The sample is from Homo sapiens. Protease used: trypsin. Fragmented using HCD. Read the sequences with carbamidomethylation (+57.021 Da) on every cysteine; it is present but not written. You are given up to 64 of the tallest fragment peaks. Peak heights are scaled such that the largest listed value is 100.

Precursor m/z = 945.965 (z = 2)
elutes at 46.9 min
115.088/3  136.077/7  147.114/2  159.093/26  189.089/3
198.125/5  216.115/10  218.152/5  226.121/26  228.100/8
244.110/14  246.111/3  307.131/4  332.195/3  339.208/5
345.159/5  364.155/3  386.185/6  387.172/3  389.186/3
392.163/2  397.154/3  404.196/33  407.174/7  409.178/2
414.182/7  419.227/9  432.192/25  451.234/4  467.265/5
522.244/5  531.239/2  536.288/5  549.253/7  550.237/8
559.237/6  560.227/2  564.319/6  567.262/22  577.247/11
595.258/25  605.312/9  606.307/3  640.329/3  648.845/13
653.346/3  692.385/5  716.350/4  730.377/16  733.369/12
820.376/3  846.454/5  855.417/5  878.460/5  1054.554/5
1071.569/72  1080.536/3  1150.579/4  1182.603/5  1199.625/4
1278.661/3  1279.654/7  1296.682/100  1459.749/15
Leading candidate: STGWYPQPQIQWSNAK
Probability correct: 0.99
Modified residues: none; Elemental formula: C87H123N23O25; Explained intensity: 86%; Species: Homo sapiens; Observed mass: 1889.915 Da
Fragment assignments:
115.088/3(?)  136.077/7(imm(Y))  147.114/2(y1)  159.093/26(imm(W))  189.089/3(b2)
198.125/5(internal-PQ-CO)  216.115/10(internal-GW-CO)  218.152/5(y2)  226.121/26(internal-PQ)  228.100/8(b3-H2O)
244.110/14(internal-GW)  246.111/3(b3)  307.131/4(?)  332.195/3(y3)  339.208/5(internal-PQI)
345.159/5(internal-TGW)  364.155/3(?)  386.185/6(?)  387.172/3(?)  389.186/3(internal-YPQ)
392.163/2(?)  397.154/3(?)  404.196/33(a4)  407.174/7(internal-GWY)  409.178/2(?)
414.182/7(b4-H2O)  419.227/9(y4)  432.192/25(b4)  451.234/4(internal-PQPQ)  467.265/5(internal-QPQI)
522.244/5(?)  531.239/2(?)  536.288/5(y9++)  549.253/7(?)  550.237/8(?)
559.237/6(?)  560.227/2(?)  564.319/6(internal-PQPQI)  567.262/22(a5)  577.247/11(b5-H2O)
595.258/25(b5)  605.312/9(y5)  606.307/3(?)  640.329/3(y11-NH3++)  648.845/13(y11++)
653.346/3(internal-PQIQW)  692.385/5(?)  716.350/4(?)  730.377/16(y12++)  733.369/12(y6)
820.376/3(b7)  846.454/5(y7)  855.417/5(?)  878.460/5(?)  1054.554/5(?)
1071.569/72(y9)  1080.536/3(?)  1150.579/4(?)  1182.603/5(y10-NH3)  1199.625/4(y10)
1278.661/3(y11-H2O)  1279.654/7(y11-NH3)  1296.682/100(y11)  1459.749/15(y12)